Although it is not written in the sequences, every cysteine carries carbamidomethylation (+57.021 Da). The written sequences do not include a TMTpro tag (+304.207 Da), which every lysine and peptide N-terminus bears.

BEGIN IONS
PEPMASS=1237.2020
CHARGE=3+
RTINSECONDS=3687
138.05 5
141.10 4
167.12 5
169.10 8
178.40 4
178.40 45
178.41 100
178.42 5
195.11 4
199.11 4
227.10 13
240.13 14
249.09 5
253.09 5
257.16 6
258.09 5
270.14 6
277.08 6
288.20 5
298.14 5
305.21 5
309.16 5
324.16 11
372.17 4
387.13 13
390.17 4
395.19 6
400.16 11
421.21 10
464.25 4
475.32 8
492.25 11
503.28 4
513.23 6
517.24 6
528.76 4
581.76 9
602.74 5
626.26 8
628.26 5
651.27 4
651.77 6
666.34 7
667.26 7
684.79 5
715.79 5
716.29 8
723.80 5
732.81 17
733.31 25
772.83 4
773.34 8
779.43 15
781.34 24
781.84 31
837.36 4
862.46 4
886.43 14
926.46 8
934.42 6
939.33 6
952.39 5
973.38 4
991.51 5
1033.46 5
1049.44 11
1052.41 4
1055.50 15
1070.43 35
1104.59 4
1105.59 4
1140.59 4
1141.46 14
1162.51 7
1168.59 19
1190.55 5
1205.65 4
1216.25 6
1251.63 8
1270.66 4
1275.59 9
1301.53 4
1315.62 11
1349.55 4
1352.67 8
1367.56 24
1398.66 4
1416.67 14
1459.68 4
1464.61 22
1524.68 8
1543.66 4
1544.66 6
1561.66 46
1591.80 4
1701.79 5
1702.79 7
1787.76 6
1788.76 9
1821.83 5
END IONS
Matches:
- CEYLM(diox)ELM(ox)TPAACPEPPPEAPTEDDHDEL [possible]
Measured neutral mass: 3708.584 Da
Fragment ions:
513.23	y4+
628.26	y5+
973.38	y8+
1070.43	y9+
1141.46	y10+
1367.56	y12+
1464.61	y13+
732.81	y13++
1561.66	y14+
781.34	y14++
1787.76	y16+
1033.46	b5+
1162.51	b6+
1275.59	b7+
1052.41	y9-H2O+
1349.55	y12-H2O+
723.80	y13-H2O++
1543.66	y14-H2O+
1459.68	b9-CH4SO+
240.13	int. PAA
270.14	int. TPA
298.14	int. PEA
324.16	int. PEP
387.13	int. CPE
390.17	int. ELM(ox)
395.19	int. PPEA
400.16	int. PAAC
421.21	int. PEPP
492.25	int. PPPEA
626.26	int. PAACPE
305.21	tag ion
733.31	y13++ isotope
781.84	y14++ isotope
1544.66	y14-H2O+ isotope
1788.76	y16+ isotope

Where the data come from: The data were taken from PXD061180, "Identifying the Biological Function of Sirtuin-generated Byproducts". The sample was sourced from Homo sapiens. The sample: strain: HCT116; material: cell lysate; extract: soluble fraction after 48-58 °C heat gradient; multiplexed treatments: water control, O-acetyl-ADP-ribose, ADP-ribose, nicotinamide, NAD, AMP (1 mM each). Proteolysis: trypsin. Instrument = Orbitrap Fusion Lumos; fragmentation = HCD.